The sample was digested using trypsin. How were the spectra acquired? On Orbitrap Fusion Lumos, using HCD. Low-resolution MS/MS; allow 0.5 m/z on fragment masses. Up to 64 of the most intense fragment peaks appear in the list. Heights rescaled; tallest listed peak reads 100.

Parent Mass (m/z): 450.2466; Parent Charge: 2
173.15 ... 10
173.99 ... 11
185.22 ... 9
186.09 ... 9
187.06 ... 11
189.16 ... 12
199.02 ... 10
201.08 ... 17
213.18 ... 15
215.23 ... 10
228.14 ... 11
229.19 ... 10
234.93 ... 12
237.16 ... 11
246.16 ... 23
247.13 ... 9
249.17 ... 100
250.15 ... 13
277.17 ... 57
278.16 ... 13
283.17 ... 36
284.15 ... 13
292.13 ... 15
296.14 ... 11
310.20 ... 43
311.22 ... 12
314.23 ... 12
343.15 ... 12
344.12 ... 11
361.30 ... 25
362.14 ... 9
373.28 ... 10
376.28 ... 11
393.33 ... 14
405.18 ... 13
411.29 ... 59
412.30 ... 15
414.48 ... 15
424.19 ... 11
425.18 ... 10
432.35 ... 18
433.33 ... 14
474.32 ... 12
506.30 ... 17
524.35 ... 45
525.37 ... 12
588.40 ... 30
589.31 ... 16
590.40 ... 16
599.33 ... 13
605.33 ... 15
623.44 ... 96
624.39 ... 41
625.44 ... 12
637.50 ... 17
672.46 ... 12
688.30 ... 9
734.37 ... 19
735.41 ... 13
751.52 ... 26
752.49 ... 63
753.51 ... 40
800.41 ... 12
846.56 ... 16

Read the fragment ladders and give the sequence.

Precursor m/z = 450.2466, charge = 2+, neutral mass = 898.479 Da.

From a start of water plus a proton (19.018), the y ions read from the C-terminal end:
y2 310.20: +291.18 = a gap that may be K/Q + Y (this step gives no order)
y3 411.29: +101.09 = T
y4 524.35: +113.06 = L/I
y5 623.44: +99.09 = V
y6 752.49: +129.05 = E
Between the last y ion and the whole peptide (MH+): 147.00 = F

We read the b series from the N-terminus, starting from a proton (1.007):
b2 277.17: +276.16 = a gap that may be E + F, or E + M(+15.99), or L/I + Y (this step gives no order)
b3 376.28: +99.11 = V
b5 590.40: +214.12 = a gap that may be D + V, or L/I + T (this step gives no order)
Last b ion to MH+ minus water: 291.08 = a gap that may be K/Q + Y (this step gives no order)

That gives FEVLT[291.18]; these steps do not settle the rest. L = Leu or Ile.

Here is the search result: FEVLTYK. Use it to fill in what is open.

YK accounts for the 291.18 gap (calc. 291.158).
The whole peptide comes to 898.480 Da, against 898.479 measured.

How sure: confident, 99%
Annotation: y2 at 310.20, y3 at 411.29, y4 at 524.35, y5 at 623.44, y6 at 752.49, b2 at 277.17, b3 at 376.28, b5 at 590.40, a2 at 249.17, y3 isotope at 412.30, y4 isotope at 525.37, y5 isotope at 624.39